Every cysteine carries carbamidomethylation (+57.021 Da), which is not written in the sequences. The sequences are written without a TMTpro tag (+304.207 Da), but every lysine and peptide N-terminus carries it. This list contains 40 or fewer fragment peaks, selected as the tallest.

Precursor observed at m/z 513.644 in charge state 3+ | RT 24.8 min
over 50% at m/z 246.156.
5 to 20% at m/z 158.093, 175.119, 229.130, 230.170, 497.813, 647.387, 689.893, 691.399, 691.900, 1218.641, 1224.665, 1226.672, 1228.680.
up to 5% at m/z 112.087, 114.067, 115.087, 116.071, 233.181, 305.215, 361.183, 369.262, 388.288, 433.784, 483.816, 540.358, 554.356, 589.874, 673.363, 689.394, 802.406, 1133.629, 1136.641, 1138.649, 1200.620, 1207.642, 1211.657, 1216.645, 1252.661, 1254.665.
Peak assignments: 175.119: y1 +R; 246.156: y2 +A; 361.183: y3 +D; 673.363: y6 +QLA; 802.406: y7 +E; 369.262: b1++ +K; 433.784: b2++ +E; 497.813: b3++ +Q; 554.356: b4++ +L; 589.874: b5++ +A; 647.387: b6++ +D; 158.093: y1-NH3; 229.130: y2-NH3; 112.087: imm(R-NH3); 305.215: tag ion
Candidates:
1) KEQLADAR (99%)
Modifications: only the fixed ones; Bond coverage: 7 of 7; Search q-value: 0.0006; Protein: DNA topoisomerase 1 (TOP1, P11387); Protein positions: 655-662; Precursor neutral mass: 1537.910 Da; Residues the ladder does not order: none

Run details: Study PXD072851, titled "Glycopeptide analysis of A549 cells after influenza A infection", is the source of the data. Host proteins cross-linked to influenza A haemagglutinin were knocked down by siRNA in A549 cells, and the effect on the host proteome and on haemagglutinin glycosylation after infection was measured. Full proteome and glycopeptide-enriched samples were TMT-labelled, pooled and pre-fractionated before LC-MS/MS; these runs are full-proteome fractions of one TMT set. Recorded for this sample: organism: Homo sapiens; influenza A virus; strain: A549; material: cells; fraction: F13. Proteins were digested with trypsin. Acquired with HCD fragmentation.